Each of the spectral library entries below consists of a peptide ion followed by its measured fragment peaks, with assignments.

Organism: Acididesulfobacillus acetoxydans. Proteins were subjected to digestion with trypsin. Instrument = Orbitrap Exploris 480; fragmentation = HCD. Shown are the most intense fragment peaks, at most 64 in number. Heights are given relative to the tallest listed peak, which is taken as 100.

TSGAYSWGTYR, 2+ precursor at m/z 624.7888
102.055	7	?
110.072	5	?
116.071	8	?
120.082	6	?
129.103	28	?
130.087	7	?
136.076	76	Y immonium
141.103	5	?
143.082	10	?
145.061	8	int. SG
147.114	17	?
159.093	5	W immonium
161.093	38	a2
171.078	11	b2-H2O
175.119	12	y1
189.088	27	b2
197.129	4	?
216.099	8	int. SGA
228.099	31	b3-H2O
246.109	28	b3
249.161	27	?
251.104	6	int. YS
260.198	18	?
277.156	5	?
289.153	16	a4
299.136	5	b4-H2O
302.100	5	?
317.147	18	b4
338.183	5	y2
348.122	19	?
366.132	16	?
417.127	10	?
423.264	5	?
435.190	5	?
439.232	8	y3
452.219	4	?
462.208	5	?
479.217	4	?
496.169	4	?
496.254	42	y4
510.297	8	?
586.639	4	?
615.795	4	?
682.334	46	y5
740.363	7	?
746.426	5	?
750.883	4	?
751.369	7	?
769.366	100	y6
786.413	22	?
794.958	9	?
797.875	9	?
879.431	8	?
879.945	7	?
914.426	5	y7-H2O
932.431	86	y7
945.542	6	?
949.513	9	?
950.513	10	?
1003.473	25	y8
1060.492	82	y9
1078.545	5	?
1079.562	14	?
1147.522	13	y10
ID confidence: 99%

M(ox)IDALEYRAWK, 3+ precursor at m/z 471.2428
102.056	11	E immonium
104.054	13	M immonium
110.072	10	?
114.092	9	?
120.082	12	?
129.103	60	y1-H2O
130.066	10	?
130.087	36	y1-NH3
136.077	68	Y immonium
141.103	17	?
147.114	44	y1
157.135	12	int. AL-CO
159.078	14	int. DA-CO
159.093	21	W immonium
169.135	41	?
185.131	9	int. AL
187.072	23	int. DA
211.145	15	?
217.137	22	?
233.133	81	a2
260.199	14	?
261.202	16	?
284.126	9	?
300.158	17	int. IDA
310.143	13	?
325.234	15	?
333.195	9	y2
337.162	30	?
347.197	10	?
362.202	40	y5++
417.720	8	y6-H2O++
425.560	43	?
426.235	19	?
426.725	22	y6++
434.223	10	?
449.909	100	p-CH4SO+++
460.284	13	?
465.569	12	p-NH3+++
465.901	21	p-NH3+++ isotope
483.266	36	y7++
508.267	13	?
518.787	34	y8++
531.318	22	?
533.286	42	?
550.782	10	?
576.299	76	y9++
584.297	16	?
602.351	38	?
633.344	12	?
637.834	56	?
646.372	30	?
706.373	12	y5-NH3
723.396	45	y5
765.422	23	?
819.407	11	?
834.442	14	y6-H2O
835.414	10	y6-NH3
852.443	58	y6
868.439	9	?
965.521	20	y7
1005.489	13	?
1128.576	10	?
1146.573	10	?
1161.577	10	?
ID confidence: 99%